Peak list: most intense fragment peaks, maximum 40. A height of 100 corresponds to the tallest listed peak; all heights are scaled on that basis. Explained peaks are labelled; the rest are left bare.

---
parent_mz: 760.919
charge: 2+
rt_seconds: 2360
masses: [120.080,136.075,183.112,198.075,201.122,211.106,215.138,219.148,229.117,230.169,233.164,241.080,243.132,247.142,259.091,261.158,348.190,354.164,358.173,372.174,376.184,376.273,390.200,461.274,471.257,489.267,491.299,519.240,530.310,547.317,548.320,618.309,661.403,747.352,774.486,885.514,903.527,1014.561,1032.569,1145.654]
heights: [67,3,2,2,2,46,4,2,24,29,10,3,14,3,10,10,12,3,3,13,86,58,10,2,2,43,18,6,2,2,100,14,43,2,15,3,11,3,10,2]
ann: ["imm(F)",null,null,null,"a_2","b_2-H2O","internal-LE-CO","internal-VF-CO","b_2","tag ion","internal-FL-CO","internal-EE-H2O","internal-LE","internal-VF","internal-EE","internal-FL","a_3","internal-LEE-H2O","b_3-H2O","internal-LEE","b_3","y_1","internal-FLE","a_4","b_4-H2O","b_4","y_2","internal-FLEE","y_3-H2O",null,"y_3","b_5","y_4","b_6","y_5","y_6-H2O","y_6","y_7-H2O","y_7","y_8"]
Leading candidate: (ac)-SVFLEELLGDK(tmt)
How sure: 0.99
Formula: C67[13C]4H114N13[15N]O22
Monoisotopic mass: 1519.8337 Da
Intensity explained: 99%
Bond coverage: 9 of 10
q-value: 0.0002
Measured neutral mass: 1519.823 Da
Order not shown by the fragments: S1-V2

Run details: Proteolytic enzyme: trypsin. The spectra were recorded with HCD fragmentation.